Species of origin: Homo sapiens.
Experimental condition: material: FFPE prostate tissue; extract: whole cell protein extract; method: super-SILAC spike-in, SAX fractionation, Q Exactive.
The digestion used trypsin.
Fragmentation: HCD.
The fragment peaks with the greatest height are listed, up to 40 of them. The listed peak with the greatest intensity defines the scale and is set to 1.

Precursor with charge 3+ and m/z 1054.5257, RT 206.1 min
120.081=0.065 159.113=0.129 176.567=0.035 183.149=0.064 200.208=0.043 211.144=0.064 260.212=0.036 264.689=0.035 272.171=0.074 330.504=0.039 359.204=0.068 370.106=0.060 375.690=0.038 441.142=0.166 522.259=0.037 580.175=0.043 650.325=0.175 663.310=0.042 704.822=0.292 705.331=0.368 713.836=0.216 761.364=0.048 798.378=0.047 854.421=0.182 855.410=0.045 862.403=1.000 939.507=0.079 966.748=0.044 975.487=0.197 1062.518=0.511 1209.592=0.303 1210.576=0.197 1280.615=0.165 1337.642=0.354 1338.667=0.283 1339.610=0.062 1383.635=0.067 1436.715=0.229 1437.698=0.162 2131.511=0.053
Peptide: SVPIWERAPWC[Carbamidomethyl]ETIVGAFSLPDQYSPR
Confidence: 0.90
PTMs: carbamidomethylation on C11 | Precursor mass error: +3.5 ppm | Matched intensity: 61% | Protein match: Sulfotransferase 2B1 (SULT2B1, O00204) | Position in protein: 94-120 | Measured neutral mass: 3160.555 Da | Residues the ladder does not order: S1-A8, P9-I14, P21-D22, P26-R27
Matched peaks: {"imm(F)": 120.08, "a2": 159.11, "PI-CO internal": 183.15, "PI internal": 211.14, "y2": 272.17, "y3": 359.20, "y4": 522.26, "y5": 650.33, "b13-NH3²⁺": 798.38, "b14-H2O²⁺": 854.42, "y7": 862.40, "b8": 939.51, "y8": 975.49, "y9": 1062.52, "y10": 1209.59, "y11": 1280.62, "y12": 1337.64, "y13": 1436.72}